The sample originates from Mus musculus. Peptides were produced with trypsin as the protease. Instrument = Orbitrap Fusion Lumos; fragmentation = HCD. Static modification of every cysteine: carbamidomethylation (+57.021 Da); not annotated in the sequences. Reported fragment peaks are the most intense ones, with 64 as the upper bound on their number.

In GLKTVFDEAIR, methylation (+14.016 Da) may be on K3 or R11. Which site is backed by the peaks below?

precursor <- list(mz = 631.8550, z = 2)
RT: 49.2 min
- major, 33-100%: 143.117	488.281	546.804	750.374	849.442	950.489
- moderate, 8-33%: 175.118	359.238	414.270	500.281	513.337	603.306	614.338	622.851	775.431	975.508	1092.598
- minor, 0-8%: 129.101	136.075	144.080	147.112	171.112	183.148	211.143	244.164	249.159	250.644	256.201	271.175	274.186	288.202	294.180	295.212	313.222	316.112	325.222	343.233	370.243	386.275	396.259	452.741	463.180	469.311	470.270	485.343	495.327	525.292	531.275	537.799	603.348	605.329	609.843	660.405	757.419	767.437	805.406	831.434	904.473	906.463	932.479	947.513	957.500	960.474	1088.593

Take y4 at 488.281, y7 at 849.442 and y8 at 950.489: this evidence fits K3 and not R11. The location is K3: GLK[+14.0157]TVFDEAIR.

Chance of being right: 0.90
Fragment matches:
143.12	a2
171.11	b2
175.12	y1
244.16	internal K[+14.0157]T
256.20	internal LK[+14.0157]
271.18	y2-NH3
288.20	y2
295.21	b3-H2O
313.22	b3
316.11	internal DEA
325.22	internal K[+14.0157]TV-H2O
343.23	internal K[+14.0157]TV
359.24	y3
386.28	a4
396.26	b4-H2O
414.27	b4
452.74	b8^2
463.18	internal FDEA
470.27	y4-H2O
485.34	a5
488.28	y4
495.33	b5-H2O
513.34	b5
537.80	y9-H2O^2
546.80	y9^2
603.31	y5
603.35	y10^2
622.85	p-H2O^2
660.41	b6
750.37	y6
757.42	b7-H2O
775.43	b7
831.43	y7-H2O
849.44	y7
904.47	b8
932.48	y8-H2O
947.51	a9
950.49	y8
957.50	b9-H2O
975.51	b9
1088.59	b10
1092.60	y9